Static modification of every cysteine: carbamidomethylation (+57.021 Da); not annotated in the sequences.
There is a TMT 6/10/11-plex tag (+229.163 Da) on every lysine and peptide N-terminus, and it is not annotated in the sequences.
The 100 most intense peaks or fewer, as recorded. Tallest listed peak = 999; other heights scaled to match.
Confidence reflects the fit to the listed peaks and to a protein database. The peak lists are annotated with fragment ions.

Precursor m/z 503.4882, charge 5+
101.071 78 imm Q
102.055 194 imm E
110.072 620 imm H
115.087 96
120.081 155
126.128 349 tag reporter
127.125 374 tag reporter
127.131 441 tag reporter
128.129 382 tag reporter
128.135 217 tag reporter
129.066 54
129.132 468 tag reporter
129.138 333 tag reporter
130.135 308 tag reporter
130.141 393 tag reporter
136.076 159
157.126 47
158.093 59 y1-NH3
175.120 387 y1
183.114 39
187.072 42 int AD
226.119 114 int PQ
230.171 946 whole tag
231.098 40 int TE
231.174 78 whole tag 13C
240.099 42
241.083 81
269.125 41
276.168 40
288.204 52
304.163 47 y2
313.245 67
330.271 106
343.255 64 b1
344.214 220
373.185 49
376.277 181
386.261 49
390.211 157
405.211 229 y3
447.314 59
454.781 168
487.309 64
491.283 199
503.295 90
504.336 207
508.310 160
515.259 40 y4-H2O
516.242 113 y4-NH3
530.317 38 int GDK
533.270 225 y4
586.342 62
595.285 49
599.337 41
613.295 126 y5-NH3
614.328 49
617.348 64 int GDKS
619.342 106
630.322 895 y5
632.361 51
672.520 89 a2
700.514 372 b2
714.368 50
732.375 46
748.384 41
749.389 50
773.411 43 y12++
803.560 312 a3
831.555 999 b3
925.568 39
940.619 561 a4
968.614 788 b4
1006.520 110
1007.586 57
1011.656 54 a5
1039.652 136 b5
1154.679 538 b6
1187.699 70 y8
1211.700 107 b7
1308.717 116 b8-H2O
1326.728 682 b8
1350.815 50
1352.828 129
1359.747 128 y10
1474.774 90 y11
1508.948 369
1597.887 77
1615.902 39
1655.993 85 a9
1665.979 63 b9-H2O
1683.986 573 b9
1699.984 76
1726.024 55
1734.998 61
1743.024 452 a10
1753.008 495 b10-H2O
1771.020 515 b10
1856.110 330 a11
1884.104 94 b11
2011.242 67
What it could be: {"LKMHADGDKSLPQTER": "firm, 99%"}
Error: +0.2 ppm | Observed mass: 2512.405 Da | Order not fixed by the main ion series: none

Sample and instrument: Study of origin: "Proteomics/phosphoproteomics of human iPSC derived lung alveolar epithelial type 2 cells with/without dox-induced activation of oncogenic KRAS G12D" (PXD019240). Source organism: Homo sapiens. Sample details: strain: iPSC line with NKX2-1 GFP and SFTPC tdTomato reporters; material: iPSC-derived alveolar epithelial type 2 cells; genotype: doxycycline-inducible KRAS G12D in AAVS1; extract: whole proteome; tmt mix: doxycycline vs vehicle. Proteolysis was carried out with trypsin. MS instrument: Q Exactive HF-X. Peaks come from MaxQuant's processed lists, in which most multiply charged fragments are given as 1+.